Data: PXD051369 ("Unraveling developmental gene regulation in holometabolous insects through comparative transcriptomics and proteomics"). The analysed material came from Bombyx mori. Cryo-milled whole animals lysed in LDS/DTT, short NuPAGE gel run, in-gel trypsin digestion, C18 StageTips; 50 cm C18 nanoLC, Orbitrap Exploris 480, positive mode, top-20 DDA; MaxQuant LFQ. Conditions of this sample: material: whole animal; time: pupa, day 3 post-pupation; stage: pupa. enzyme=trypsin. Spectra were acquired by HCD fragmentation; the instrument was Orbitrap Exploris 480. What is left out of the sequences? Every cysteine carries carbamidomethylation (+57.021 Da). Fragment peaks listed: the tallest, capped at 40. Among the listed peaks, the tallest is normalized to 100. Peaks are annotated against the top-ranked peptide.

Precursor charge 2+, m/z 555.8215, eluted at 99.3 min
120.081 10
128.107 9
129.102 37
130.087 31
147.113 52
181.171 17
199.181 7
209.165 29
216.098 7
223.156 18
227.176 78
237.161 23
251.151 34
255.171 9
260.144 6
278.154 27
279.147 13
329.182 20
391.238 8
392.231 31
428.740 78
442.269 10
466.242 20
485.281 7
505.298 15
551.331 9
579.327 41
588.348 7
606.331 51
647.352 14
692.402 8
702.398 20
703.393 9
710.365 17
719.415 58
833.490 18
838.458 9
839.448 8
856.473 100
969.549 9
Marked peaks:
147.113: y1
278.154: y2
391.238: y3
606.331: y5
719.415: y6
856.473: y7
428.740: y7^2+
969.549: y8
485.281: y8^2+
255.171: b2
392.231: b3
833.490: b7
129.102: y1-H2O
130.087: y1-NH3
260.144: y2-H2O
838.458: y7-H2O
839.448: y7-NH3
237.161: b2-H2O
588.348: b5-H2O
702.398: b6-H2O
227.176: a2
216.098: int. TN
223.156: int. IH-CO
251.151: int. IH
329.182: int. LTN
442.269: int. LTNL
466.242: int. HLTN
Best candidate: (+42.01)-VIHLTNLMK
Conf.: 90%
Elemental formula: C50H87N13O13S
Calculated monoisotopic mass: 1109.6267 Da
Explained intensity: 80%
Cleavages seen: 7 of 8
Precursor neutral mass: 1109.628 Da